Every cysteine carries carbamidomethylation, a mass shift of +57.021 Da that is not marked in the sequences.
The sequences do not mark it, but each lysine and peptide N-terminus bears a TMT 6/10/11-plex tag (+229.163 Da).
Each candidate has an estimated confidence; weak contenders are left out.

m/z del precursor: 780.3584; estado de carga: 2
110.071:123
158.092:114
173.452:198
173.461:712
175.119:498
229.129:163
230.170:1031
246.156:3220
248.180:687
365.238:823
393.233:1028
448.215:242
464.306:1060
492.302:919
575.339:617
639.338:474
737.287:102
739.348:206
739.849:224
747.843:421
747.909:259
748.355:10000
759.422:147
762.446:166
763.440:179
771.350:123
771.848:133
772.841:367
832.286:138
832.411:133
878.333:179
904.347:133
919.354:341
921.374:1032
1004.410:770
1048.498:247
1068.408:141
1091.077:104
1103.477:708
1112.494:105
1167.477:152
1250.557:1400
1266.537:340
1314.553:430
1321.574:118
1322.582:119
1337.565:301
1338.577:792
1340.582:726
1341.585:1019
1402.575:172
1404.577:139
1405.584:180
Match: YVM[+15.9949]PSCESDAR (near certain)
Calculated monoisotopic mass: 1558.6959 Da | Error: +4.1 ppm | Intensity explained: 76% | Bond coverage: 7 of 10 | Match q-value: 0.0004 | Order not shown by the fragments: P4-S5, C6-E7, S8-D9
Marked peaks: [(175.119, "y1"), (246.156, "y2"), (448.215, "y4"), (737.287, "y6"), (921.374, "y8"), (1068.408, "y9"), (1167.477, "y10"), (393.233, "b1"), (492.302, "b2"), (639.338, "b3"), (1112.494, "b7"), (1314.553, "b9"), (158.092, "y1-NH3"), (229.129, "y2-NH3"), (904.347, "y8-NH3"), (1004.410, "y9-CH4SO"), (1103.477, "y10-CH4SO"), (575.339, "b3-CH4SO"), (759.422, "b5-CH4SO"), (1048.498, "b7-CH4SO"), (1250.557, "b9-CH4SO"), (365.238, "a1"), (464.306, "a2"), (748.355, "p-CH4SO 2+"), (771.350, "p-H2O 2+"), (771.848, "p-NH3 2+"), (230.170, "intact tag")]

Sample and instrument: The biological source of the sample is Homo sapiens. Recorded for this sample: material: sperm from semen; clinical group: normal. Protease used: trypsin. Run on Orbitrap Fusion, fragmented with HCD.